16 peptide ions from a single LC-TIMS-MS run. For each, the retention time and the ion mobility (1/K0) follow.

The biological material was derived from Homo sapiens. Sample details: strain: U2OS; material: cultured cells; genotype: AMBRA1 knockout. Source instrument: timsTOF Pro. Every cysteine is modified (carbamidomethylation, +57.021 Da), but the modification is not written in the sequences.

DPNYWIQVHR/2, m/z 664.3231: 17.2 min, 1/K0 0.972
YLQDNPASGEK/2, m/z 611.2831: 6.3 min, 1/K0 0.917
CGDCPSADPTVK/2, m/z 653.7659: 5.7 min, 1/K0 0.941
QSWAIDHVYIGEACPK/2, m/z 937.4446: 17.7 min, 1/K0 1.155
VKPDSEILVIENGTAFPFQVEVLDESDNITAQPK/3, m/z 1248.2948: 34.4 min, 1/K0 1.183
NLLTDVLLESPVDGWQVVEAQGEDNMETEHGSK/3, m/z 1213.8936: 36.8 min, 1/K0 1.136
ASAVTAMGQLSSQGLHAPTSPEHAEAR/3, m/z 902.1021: 18.2 min, 1/K0 1.117
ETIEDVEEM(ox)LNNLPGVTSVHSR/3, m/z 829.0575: 27.9 min, 1/K0 1.016
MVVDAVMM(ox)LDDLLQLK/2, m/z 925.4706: 38.6 min, 1/K0 1.166
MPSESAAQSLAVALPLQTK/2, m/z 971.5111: 25.6 min, 1/K0 1.179
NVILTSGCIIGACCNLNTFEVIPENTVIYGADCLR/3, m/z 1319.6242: 36.2 min, 1/K0 1.235
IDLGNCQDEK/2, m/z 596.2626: 7.7 min, 1/K0 0.904
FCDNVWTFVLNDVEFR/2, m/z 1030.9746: 38.2 min, 1/K0 1.180
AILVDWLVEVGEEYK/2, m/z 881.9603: 37.8 min, 1/K0 1.119
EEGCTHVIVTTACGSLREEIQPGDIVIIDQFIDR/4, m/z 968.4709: 33.4 min, 1/K0 1.162
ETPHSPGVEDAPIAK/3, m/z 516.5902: 10.6 min, 1/K0 0.858